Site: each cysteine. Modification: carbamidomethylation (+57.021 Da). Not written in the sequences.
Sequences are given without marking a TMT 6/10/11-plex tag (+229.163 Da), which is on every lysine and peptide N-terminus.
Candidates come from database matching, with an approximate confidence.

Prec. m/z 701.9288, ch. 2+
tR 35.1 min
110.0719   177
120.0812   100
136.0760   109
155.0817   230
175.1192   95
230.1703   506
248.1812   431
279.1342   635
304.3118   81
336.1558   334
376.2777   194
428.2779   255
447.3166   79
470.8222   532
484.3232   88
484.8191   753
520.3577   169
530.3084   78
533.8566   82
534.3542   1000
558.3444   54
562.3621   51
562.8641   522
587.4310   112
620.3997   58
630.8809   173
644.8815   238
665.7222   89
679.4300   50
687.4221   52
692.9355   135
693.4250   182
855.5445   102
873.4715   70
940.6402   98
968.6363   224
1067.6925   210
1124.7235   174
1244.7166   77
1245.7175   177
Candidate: KGPNIVGPY 95%
Mods: only the fixed ones
Chemical formula: C60[13C]8H109N13[15N]2O16
Matched intensity: 60%
Backbone bonds with an ion: 5 of 8
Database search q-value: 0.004
Termini: one end was not made by the enzyme
Order not fixed by the main ion series: G2-N4, P8-Y9
Matched peaks:
110.0719   177 "unknown"
120.0812   100 "unknown"
136.0760   109 "immonium Y"
155.0817   230 "internal GP"
175.1192   95 "unknown"
230.1703   506 "cleaved tag"
248.1812   431 "unknown"
279.1342   635 "y2"
304.3118   81 "unknown"
336.1558   334 "y3"
376.2777   194 "unknown"
428.2779   255 "b4^2+"
447.3166   79 "unknown"
470.8222   532 "unknown"
484.3232   88 "unknown"
484.8191   753 "b5^2+"
520.3577   169 "unknown"
530.3084   78 "unknown"
533.8566   82 "unknown"
534.3542   1000 "b6^2+"
558.3444   54 "unknown"
562.3621   51 "unknown"
562.8641   522 "b7^2+"
587.4310   112 "b1"
620.3997   58 "unknown"
630.8809   173 "unknown"
644.8815   238 "unknown"
665.7222   89 "unknown"
679.4300   50 "unknown"
687.4221   52 "unknown"
692.9355   135 "unknown"
693.4250   182 "unknown"
855.5445   102 "b4"
873.4715   70 "unknown"
940.6402   98 "a5"
968.6363   224 "b5"
1067.6925   210 "b6"
1124.7235   174 "b7"
1244.7166   77 "unknown"
1245.7175   177 "unknown"

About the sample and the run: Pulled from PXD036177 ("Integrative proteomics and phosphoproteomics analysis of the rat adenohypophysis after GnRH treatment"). The sample originates from Rattus norvegicus. Experimental condition: material: adenohypophysis; multiplexed conditions: negative control and GnRH (gonadorelin) treated. The proteins had been digested by trypsin. Fragment spectra were generated by HCD and measured on Q Exactive HF.